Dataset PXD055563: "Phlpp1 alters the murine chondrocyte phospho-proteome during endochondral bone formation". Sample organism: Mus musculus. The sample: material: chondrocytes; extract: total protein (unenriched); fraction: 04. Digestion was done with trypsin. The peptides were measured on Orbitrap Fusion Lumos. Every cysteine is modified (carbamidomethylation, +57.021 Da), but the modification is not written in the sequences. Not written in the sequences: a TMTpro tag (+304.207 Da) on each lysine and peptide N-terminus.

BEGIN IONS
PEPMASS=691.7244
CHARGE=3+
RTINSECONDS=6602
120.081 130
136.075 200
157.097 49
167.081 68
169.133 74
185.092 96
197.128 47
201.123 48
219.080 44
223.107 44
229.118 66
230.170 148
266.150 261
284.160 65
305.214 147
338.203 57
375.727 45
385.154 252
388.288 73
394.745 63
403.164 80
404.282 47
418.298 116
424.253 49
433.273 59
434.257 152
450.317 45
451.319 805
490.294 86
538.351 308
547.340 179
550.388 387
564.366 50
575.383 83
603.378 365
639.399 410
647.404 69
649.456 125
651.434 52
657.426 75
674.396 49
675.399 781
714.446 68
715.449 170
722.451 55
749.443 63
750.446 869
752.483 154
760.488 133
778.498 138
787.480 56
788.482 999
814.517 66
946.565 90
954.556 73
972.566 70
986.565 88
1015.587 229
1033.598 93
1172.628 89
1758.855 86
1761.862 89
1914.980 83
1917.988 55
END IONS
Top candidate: ELQLPSMSMLTSK
Certainty: 99%
Mods: only the fixed ones | Theoretical neutral mass: 2072.1507 Da | Explained intensity: 46% | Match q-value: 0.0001 | Species: Mus musculus
Fragment annotation: 451.319 (y1) | 538.351 (y2) | 639.399 (y3) | 752.483 (y4) | 434.257 (b1) | 547.340 (b2) | 675.399 (b3) | 788.482 (b4) | 972.566 (b6) | 954.556 (b6-H2O) | 1172.628 (b8-H2O) | 647.404 (a3) | 760.488 (a4) | 157.097 (PS-CO internal) | 167.081 (PS-H2O internal) | 185.092 (PS internal) | 219.080 (SM internal) | 403.164 (PSMS internal) | 305.214 (cleaved tag)
Likely interfering peptide: QGIFPVSYVEVVK (3+), giving 490.294 (b2) | 550.388 (y2) | 603.378 (b3) | 649.456 (y3) | 750.446 (b4) | 778.498 (y4) | 946.565 (b6) | 1033.598 (b7)